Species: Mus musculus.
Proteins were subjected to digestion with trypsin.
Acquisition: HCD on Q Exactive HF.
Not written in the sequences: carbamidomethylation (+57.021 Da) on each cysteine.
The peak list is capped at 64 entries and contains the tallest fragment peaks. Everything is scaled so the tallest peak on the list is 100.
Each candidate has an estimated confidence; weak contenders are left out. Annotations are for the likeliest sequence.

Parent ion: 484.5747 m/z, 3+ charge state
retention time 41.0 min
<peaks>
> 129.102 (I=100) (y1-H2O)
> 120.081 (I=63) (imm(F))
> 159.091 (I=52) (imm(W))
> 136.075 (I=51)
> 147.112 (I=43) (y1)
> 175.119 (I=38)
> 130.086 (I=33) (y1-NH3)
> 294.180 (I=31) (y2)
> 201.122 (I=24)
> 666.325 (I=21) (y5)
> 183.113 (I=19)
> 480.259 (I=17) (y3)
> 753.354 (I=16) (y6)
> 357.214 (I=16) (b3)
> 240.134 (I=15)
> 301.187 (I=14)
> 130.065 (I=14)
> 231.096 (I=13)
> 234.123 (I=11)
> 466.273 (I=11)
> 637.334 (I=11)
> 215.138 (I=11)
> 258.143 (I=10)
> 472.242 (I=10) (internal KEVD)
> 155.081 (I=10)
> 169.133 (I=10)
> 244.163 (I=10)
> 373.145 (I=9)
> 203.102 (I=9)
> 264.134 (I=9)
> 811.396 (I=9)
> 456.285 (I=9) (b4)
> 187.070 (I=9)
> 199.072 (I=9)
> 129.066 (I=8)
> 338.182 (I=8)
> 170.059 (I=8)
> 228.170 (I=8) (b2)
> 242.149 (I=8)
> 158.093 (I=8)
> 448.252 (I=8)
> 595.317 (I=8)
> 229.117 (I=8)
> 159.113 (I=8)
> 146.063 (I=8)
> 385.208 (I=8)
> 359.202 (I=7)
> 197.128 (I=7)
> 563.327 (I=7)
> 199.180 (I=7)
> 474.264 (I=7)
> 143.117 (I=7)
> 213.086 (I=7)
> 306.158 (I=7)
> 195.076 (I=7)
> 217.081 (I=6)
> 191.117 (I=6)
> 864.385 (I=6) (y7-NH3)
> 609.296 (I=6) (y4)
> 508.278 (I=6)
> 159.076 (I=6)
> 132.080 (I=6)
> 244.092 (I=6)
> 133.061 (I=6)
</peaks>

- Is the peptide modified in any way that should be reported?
  No reportable modification.

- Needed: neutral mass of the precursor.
  1450.702 Da, where the mass equals 3 times (m/z − 1.00728).

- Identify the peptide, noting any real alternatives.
  VKEVDQSGEWFK
Reliability: almost certain
Competing matches: none in contention